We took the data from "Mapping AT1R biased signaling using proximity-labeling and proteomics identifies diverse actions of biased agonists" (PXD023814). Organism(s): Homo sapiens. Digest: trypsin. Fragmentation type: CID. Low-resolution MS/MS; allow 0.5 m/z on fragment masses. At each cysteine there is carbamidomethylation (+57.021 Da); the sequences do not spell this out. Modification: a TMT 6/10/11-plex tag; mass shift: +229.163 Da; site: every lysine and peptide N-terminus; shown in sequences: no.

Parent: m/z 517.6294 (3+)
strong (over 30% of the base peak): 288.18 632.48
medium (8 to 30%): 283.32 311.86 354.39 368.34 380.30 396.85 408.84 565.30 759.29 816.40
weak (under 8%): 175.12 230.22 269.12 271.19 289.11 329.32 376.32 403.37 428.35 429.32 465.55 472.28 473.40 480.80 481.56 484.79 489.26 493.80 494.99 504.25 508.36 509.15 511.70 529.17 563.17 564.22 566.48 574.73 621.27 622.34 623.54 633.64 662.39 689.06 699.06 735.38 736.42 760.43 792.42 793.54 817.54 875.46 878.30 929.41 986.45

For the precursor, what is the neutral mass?
With 1.00728 as the proton mass, (m/z − 1.00728) × 3 = 1549.866 Da.

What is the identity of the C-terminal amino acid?
That is arginine (R).

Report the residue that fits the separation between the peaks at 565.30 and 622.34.
Difference 57.04, in line with glycine (G) (residue mass 57.02).

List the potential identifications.
VVHGIGPVCDLR
How sure: almost certain, 99%

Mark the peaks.
283.32: b3 2+, 288.18: y2, 311.86: b4 2+, 368.34: b5 2+, 380.30: y6 2+, 396.85: b6 2+, 408.84: y7 2+, 428.35: b2, 429.32: b2 isotope, 493.80: y9 2+, 494.99: b8 2+, 511.70: p-H2O 3+, 563.17: y4, 564.22: y4 isotope, 565.30: b3, 566.48: b3 isotope, 622.34: b4, 632.48: b10 2+, 662.39: y5, 735.38: b5, 736.42: b5 isotope, 759.29: y6, 760.43: y6 isotope, 792.42: b6, 793.54: b6 isotope, 816.40: y7, 817.54: y7 isotope, 929.41: y8, 986.45: y9